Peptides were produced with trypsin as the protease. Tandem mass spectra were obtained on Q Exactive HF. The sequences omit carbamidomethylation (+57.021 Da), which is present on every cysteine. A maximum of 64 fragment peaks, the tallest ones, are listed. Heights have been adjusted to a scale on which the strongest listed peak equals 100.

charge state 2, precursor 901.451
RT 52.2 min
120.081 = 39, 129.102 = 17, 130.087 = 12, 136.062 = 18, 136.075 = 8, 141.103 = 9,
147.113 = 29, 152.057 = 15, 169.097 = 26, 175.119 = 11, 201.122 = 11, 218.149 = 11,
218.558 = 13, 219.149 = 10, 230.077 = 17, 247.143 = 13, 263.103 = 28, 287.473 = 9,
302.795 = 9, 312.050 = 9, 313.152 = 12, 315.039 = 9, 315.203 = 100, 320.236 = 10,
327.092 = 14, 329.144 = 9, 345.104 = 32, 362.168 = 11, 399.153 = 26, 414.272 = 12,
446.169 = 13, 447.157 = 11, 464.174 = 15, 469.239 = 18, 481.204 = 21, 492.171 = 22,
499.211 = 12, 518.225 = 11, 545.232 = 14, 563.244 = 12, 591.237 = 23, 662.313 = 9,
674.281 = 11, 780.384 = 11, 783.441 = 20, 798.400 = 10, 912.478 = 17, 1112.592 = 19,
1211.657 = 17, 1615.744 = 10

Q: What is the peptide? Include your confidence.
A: GGDDFVVTVEGPSGAVPAK
Confidence: 99%

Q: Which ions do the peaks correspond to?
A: 120.08 [imm F], 129.10 [y1-H2O], 130.09 [y1-NH3], 141.10 [internal-PA-CO], 147.11 [y1], 169.10 [internal-PA], 201.12 [y2-NH3], 218.15 [y2], 219.15 [internal-FV-CO], 230.08 [b3], 247.14 [internal-FV], 263.10 [internal-DF], 313.15 [internal-PSGA], 315.20 [y3], 327.09 [b4-H2O], 345.10 [b4], 362.17 [internal-DFV], 414.27 [y4], 464.17 [a5], 492.17 [b5], 563.24 [a6], 591.24 [b6], 783.44 [y9], 912.48 [y10], 1112.59 [y12], 1211.66 [y13]

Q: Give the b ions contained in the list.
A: b3, b4, b5 and b6.